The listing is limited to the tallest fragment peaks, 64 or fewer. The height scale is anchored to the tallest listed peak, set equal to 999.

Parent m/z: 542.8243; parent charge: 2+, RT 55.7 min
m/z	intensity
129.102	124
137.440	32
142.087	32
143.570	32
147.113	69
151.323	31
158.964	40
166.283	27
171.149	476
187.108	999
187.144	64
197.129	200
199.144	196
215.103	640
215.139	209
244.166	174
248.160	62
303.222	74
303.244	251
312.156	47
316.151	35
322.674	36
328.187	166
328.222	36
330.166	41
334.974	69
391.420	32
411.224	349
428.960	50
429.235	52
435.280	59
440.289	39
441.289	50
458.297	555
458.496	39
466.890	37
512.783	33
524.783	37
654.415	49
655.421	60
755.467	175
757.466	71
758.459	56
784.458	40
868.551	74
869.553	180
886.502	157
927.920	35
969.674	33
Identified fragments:
- 129.102: y1-H2O
- 147.113: y1
- 171.149: a2
- 199.144: b2
- 248.160: y2
- 328.187: b3
- 440.289: y4-H2O
- 458.297: y4
- 757.466: y6
- 886.502: y7
Best match: VVEWLPLTK [0.99]
PTMs: none
Calculated mass: 1083.6328 Da
Share of listed intensity explained: 30%
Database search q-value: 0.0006
Source protein: Ssr0332 protein (ssr0332, P74797)
Residues: 21-29
Order not fixed by the main ion series: W4-L5, P6-L7

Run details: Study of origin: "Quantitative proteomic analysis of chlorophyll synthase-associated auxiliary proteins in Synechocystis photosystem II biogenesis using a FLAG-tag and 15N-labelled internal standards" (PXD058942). The biological material was derived from Synechocystis sp. PCC 6803. The peptides result from digestion with trypsin. Mass spectrometer used: Q Exactive HF.